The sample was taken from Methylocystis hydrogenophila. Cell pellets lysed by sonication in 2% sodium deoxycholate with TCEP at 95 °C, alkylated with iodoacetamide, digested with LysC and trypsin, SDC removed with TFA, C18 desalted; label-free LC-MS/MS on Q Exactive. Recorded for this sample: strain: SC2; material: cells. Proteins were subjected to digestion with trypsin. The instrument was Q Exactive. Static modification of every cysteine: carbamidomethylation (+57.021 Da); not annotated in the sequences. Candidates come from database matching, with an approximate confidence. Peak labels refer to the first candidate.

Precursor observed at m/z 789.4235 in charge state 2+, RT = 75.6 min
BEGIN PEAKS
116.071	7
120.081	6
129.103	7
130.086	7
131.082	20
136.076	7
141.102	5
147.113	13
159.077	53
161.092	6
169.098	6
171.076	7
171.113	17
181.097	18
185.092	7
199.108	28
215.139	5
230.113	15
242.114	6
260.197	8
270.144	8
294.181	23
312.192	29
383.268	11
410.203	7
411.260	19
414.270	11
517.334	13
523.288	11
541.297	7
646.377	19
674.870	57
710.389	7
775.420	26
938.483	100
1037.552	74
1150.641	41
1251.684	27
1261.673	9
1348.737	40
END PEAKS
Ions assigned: 129.103 y1-H2O, 130.086 y1-NH3, 131.082 a2, 136.076 Imm-Y, 141.102 int(AP-CO), 147.113 y1, 159.077 b2, 169.098 int(AP), 171.113 int(PT-CO), 181.097 int(PT-H2O), 199.108 int(PT), 215.139 int(TL), 230.113 b3, 260.197 y2, 270.144 int(APT), 294.181 int(PTL-H2O), 312.192 int(PTL), 410.203 b5-H2O, 411.260 int(PTLV), 517.334 y5, 523.288 b6-H2O, 541.297 b6, 646.377 y6, 674.870 y12++, 710.389 y13++, 775.420 y7, 938.483 y8, 1037.552 y9, 1150.641 y10, 1251.684 y11, 1348.737 y12
Proposed sequence: SAAPTLVYEEGSLIK, confident, 99%
Calculated mass: 1576.8348 Da
Precursor error: -1.5 ppm
Share of listed intensity explained: 91%
Bonds covered: 11 of 14
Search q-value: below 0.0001
From protein: Ribonuclease E (rne, A0A3G8M574)
Protein positions: 449-463
Precursor neutral mass: 1576.832 Da